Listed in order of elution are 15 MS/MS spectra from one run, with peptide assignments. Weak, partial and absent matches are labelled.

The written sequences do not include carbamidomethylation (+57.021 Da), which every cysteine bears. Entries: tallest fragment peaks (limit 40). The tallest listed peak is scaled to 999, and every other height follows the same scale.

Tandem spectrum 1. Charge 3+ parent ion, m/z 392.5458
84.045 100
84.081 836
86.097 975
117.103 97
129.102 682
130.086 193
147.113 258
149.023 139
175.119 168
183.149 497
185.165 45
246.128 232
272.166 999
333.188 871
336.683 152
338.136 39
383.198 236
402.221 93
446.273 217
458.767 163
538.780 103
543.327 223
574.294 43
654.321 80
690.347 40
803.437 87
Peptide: VCIIGRN(deam)GTGK, probable
Modifications: deamidation on N7; Molecular formula: C48H86N16O16S; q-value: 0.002
Fragment matches: 84.081 [K-NH3 immonium]; 86.097 [L/I immonium]; 129.102 [y1-H2O]; 130.086 [y1-NH3]; 147.113 [y1]; 402.221 [y8²⁺]; 458.767 [y9²⁺]; 538.780 [y10²⁺]; 690.347 [y7]; 803.437 [y8]

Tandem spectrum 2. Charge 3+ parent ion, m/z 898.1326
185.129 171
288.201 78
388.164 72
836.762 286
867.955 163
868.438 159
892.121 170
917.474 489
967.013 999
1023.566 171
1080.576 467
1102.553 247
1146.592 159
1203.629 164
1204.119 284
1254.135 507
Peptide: ALTDMNIVVAERVPLHTGHNPHNR at M+1, probable
Modifications: none; Molecular formula: C115H187N39O34S; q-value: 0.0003
Fragment matches: 185.129 [b2]; 867.955 [y15²⁺]; 892.121 [precursor-NH3³⁺]; 917.474 [y16²⁺]; 967.013 [y17²⁺]; 1023.566 [y18²⁺]; 1080.576 [y19²⁺]; 1203.629 [y21²⁺]; 1254.135 [y22²⁺]

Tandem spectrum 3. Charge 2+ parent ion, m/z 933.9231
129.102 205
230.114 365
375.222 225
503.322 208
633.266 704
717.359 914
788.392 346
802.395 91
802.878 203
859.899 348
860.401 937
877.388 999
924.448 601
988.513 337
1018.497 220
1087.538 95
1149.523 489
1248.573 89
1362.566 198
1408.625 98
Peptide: TQSAACVMTQ(deam)APGMVDAK, probable
Modifications: deamidation on Q10; Molecular formula: C75H127N21O28S3; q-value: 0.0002
Fragment matches: 129.102 [y1-H2O]; 230.114 [b2]; 717.359 [y7]; 788.392 [y8]; 1018.497 [y10]; 1149.523 [y11]; 1408.625 [y13]

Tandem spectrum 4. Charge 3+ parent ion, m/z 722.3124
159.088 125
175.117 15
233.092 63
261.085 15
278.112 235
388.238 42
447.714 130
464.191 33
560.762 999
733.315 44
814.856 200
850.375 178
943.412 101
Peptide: YNWAYETDPEPYMDGRR at M+2, likely; YNWAYETDPEPFM(ox)DGRR at M+2, unlikely
The fragments do not clearly separate these candidates.
Fragment matches (first sequence): 175.117 [y1]; 261.085 [b2-NH3]; 278.112 [b2]; 388.238 [y3]; 447.714 [y7²⁺]; 464.191 [b3]; 560.762 [y9²⁺]; 733.315 [y12²⁺]; 814.856 [y13²⁺]; 850.375 [y14²⁺]; 943.412 [y15²⁺]

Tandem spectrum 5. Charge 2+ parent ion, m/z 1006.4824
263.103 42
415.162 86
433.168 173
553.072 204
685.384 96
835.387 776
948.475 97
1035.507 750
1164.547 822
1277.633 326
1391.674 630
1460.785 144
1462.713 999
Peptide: FDSTVANLQ(deam)SISENSTAAR, probable
Modifications: deamidation on Q9; Molecular formula: C83H134N24O34; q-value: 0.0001
Fragment matches: 263.103 [b2]; 433.168 [b4-H2O]; 835.387 [y8]; 948.475 [y9]; 1035.507 [y10]; 1164.547 [y11]; 1277.633 [y12]; 1391.674 [y13]; 1462.713 [y14]

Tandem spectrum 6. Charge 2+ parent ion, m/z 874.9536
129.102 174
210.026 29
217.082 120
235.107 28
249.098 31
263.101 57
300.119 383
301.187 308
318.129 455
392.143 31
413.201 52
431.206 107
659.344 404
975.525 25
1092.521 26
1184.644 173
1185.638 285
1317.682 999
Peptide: TDTLPGSTVSMEVALAR at M+1, probable
Modifications: none; Molecular formula: C73H126N20O27S; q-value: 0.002
Fragment matches: 217.082 [b2]; 300.119 [b3-H2O]; 318.129 [b3]; 413.201 [b4-H2O]; 659.344 [y13²⁺]; 975.525 [y9]; 1317.682 [y13]

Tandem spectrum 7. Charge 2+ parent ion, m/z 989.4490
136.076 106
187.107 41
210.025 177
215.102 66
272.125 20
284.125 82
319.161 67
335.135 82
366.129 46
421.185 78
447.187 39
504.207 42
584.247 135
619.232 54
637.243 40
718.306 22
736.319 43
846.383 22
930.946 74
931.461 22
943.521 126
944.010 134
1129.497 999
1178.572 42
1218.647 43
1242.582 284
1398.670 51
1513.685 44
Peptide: DVSYN(deam)GVIPADYVYCNK, confident
Modifications: deamidation on N5; Molecular formula: C88H128N20O30S; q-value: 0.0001
Fragment matches: 136.076 [Y immonium]; 187.107 [a2]; 215.102 [b2]; 272.125 [internal N(deam)GV]; 284.125 [b3-H2O]; 366.129 [internal SYN(deam)]; 421.185 [y3]; 447.187 [b4-H2O]; 584.247 [y4]; 619.232 [b6-H2O]; 637.243 [b6]; 718.306 [b7-H2O]; 736.319 [b7]; 846.383 [y6]; 1129.497 [y9]; 1242.582 [y10]; 1398.670 [y12]; 1513.685 [y13]

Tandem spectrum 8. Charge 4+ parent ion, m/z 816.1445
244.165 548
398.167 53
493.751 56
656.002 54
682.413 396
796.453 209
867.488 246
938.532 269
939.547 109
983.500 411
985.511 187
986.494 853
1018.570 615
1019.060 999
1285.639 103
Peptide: VGCFQYSPVEGAPANDLGLAEVPDDVKQER at M+1, possible
Fragment matches: 398.167 [internal PAND]; 493.751 [y8²⁺]; 656.002 [y18³⁺]; 983.500 [y18²⁺]; 986.494 [y8]; 1285.639 [y11]

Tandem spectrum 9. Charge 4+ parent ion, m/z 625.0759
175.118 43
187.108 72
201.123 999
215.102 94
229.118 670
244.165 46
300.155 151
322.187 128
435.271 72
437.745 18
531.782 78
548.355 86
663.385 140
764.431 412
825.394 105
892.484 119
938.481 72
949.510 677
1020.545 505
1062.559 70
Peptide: VDIEPDRVYVFTPDGHAIDLPK at M+1, possible
Fragment matches: 187.108 [a2]; 215.102 [b2]; 244.165 [y2]; 300.155 [internal AID]; 322.187 [internal HAI]; 531.782 [y10²⁺]; 1062.559 [y10]

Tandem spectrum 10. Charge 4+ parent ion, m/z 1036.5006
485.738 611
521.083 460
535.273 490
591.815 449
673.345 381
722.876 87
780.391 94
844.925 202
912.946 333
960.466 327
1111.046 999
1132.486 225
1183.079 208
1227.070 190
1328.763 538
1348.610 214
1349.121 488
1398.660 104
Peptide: HDLAVEAPHVLYVDESGSPEGLPVVFIHGGPGAGCDAQSR at M+3, probable
Modifications: only the fixed ones; Molecular formula: C181H275N51O59S; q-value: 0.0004
Fragment matches: 485.738 [b9²⁺]; 535.273 [b10²⁺]; 591.815 [b11²⁺]; 673.345 [b12²⁺]; 722.876 [b13²⁺]; 780.391 [b14²⁺]; 844.925 [b15²⁺]; 912.946 [y18²⁺]; 960.466 [b18²⁺]; 1111.046 [y22²⁺]; 1132.486 [y12]; 1183.079 [y24²⁺]; 1348.610 [y27²⁺]; 1349.121 [y27²⁺ M+1]

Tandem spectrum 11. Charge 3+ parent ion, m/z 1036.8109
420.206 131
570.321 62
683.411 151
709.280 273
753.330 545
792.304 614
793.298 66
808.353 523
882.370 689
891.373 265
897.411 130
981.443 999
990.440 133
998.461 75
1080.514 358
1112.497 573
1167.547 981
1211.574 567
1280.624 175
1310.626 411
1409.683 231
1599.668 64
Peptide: MEGYEVVPTYEDADVVVVNTCGFIDSAK at M+1, probable
Modifications: only the fixed ones; Molecular formula: C136H207N31O48S2; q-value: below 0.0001
Fragment matches: 420.206 [y4]; 709.280 [b6]; 808.353 [b7]; 897.411 [y8]; 981.443 [y9-NH3]; 998.461 [y9]; 1112.497 [y10]; 1211.574 [y11]; 1310.626 [y12]; 1409.683 [y13]; 1599.668 [b14]

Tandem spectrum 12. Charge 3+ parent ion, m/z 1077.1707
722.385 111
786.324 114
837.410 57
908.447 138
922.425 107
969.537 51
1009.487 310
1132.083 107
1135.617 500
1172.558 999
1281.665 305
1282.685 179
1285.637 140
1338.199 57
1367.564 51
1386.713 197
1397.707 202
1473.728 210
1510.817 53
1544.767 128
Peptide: DADHAVELANDSEFGLASTIYTADYALAER at M+1, probable
Modifications: none; Molecular formula: C140H210N36O52; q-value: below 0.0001
Fragment matches: 722.385 [y6]; 786.324 [b15²⁺]; 837.410 [y7]; 908.447 [y8]; 922.425 [b9]; 1009.487 [y9]; 1172.558 [y10]; 1285.637 [y11]; 1367.564 [b13]; 1386.713 [y12]; 1473.728 [y13]; 1544.767 [y14]

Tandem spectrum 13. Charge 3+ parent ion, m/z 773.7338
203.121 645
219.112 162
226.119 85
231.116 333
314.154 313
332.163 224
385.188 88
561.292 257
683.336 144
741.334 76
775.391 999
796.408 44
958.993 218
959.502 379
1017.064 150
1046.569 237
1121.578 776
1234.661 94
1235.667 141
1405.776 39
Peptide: MVTAPTN(deam)GAAGIIPAVLHYYMK, probable
Modifications: deamidation on N7; Molecular formula: C106H167N25O29S2
Fragment matches: 203.121 [a2]; 231.116 [b2]; 314.154 [b3-H2O]; 332.163 [b3]; 385.188 [b4-H2O]; 561.292 [y9²⁺]; 741.334 [y5]; 958.993 [y18²⁺]; 959.502 [y18²⁺ M+1]; 1121.578 [y9]; 1234.661 [y10]; 1235.667 [y10 M+1]

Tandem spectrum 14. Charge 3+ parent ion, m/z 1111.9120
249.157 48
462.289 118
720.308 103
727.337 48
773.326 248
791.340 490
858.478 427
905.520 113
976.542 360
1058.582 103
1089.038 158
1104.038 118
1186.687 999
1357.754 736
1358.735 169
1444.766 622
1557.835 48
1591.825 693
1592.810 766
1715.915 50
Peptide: EIM(ox)GCIAPLGPVYQAGTLSGNPLAMAAGLTTLK at M+2, probable
Modifications: oxidation on M3; Molecular formula: C146H243N37O45S3; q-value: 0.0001
Fragment matches: 462.289 [y4]; 720.308 [b6]; 773.326 [b7-H2O]; 791.340 [b7]; 858.478 [y18²⁺]; 905.520 [y9]; 976.542 [y10]; 1186.687 [y12]; 1357.754 [y14]; 1444.766 [y15]; 1592.810 [y32-H2O²⁺]; 1715.915 [y18]

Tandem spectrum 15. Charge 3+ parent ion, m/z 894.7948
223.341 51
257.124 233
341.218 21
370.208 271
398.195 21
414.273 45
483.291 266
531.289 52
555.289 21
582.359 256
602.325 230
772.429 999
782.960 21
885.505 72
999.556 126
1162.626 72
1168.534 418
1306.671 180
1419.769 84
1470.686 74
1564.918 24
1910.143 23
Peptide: GAQLLVCPEM(ox)FLSGYNIGLAQVER at M+1, probable
Modifications: oxidation on M10; Molecular formula: C118H189N31O36S2; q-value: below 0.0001
Fragment matches: 257.124 [b3]; 370.208 [b4]; 483.291 [b5]; 531.289 [y4]; 582.359 [b6]; 602.325 [y5]; 772.429 [y7]; 885.505 [y8]; 999.556 [y9]; 1162.626 [y10]; 1306.671 [y12]

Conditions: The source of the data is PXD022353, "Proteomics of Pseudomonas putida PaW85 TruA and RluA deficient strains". The sample derives from Pseudomonas putida KT2440. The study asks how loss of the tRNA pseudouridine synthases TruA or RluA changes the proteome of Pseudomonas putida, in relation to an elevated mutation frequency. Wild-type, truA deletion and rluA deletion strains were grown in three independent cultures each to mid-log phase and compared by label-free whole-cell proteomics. Conditions of this sample: strain: PaW85 (KT2440 isogenic); material: whole cells; genotype: rluA deletion; medium: M9 glucose + casamino acids; time: mid-log phase. The enzyme used for digestion was trypsin. Instrument = LTQ Orbitrap XL.